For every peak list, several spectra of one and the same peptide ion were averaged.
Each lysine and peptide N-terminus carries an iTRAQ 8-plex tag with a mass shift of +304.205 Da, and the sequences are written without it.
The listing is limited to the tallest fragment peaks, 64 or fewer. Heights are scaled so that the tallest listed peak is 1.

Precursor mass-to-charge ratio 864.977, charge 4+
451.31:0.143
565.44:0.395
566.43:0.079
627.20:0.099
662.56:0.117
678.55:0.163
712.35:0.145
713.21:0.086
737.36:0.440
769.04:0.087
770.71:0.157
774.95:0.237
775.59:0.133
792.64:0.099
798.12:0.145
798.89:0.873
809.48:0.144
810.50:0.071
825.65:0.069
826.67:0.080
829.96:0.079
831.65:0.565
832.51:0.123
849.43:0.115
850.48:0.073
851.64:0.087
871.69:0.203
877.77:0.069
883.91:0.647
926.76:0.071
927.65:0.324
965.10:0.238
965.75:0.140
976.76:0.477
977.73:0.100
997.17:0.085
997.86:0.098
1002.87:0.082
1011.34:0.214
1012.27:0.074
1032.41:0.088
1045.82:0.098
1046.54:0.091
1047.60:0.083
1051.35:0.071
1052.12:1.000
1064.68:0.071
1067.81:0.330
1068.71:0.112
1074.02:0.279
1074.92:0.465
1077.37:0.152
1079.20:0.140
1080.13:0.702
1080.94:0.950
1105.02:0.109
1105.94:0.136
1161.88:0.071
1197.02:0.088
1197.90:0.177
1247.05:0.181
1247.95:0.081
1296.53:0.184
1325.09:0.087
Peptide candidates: {"VSPAIDHLDATDSDPLSLGLAVVGMLNK": "99%"}
PTMs: only the fixed ones | Formula: C138[13C]14H254N38[15N]2O48S | Calculated mass: 3455.8795 Da | Intensity explained: 26% | Backbone bonds with an ion: 14 of 27 | Taxon: Arabidopsis thaliana
Peak assignments:
y1	451.31
y2	565.44
y2 iso1	566.43
b9(2+)	627.20
b10(2+)	662.56
y3	678.55
b12(2+)	770.71
y4	809.48
y4 iso1	810.50
b14(2+)	871.69
y6	965.75
b16(2+)	976.76
b17-H2O(2+)	1011.34
y7	1064.68
y18(2+)	1067.81
b19(2+)	1105.02
b20(2+)	1161.88
b22(2+)	1247.05
b23(2+)	1296.53
b24(2+)	1325.09

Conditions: This sample is of Arabidopsis thaliana origin. The experiment used CID for fragmentation. The fragment scans are low resolution (about ±0.5 m/z).